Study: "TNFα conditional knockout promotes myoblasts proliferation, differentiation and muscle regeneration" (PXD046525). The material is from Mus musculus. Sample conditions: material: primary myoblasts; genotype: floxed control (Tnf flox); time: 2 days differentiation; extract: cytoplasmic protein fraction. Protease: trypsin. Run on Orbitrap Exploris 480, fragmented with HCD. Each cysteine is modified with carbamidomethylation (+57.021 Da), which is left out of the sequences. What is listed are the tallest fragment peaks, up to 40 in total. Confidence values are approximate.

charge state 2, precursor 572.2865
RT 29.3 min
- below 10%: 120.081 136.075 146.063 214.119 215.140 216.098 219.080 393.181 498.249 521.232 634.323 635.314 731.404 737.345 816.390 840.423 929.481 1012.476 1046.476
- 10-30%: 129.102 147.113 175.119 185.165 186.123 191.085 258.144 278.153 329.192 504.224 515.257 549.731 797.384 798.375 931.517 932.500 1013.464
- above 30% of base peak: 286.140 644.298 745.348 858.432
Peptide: DGILTEGEGPR
Estimated probability: 99%
PTMs: none
Elemental formula: C47H78N14O19
Matched intensity: 52%
Bond coverage: 6 of 10
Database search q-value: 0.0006
Interpreted peaks: 745.348 y7; 858.432 y8; 286.140 b3; 644.298 y6; 515.257 y5; 258.144 a3; 329.192 y3; 175.119 y1; 840.423 y8-H2O; 215.140 internal-LT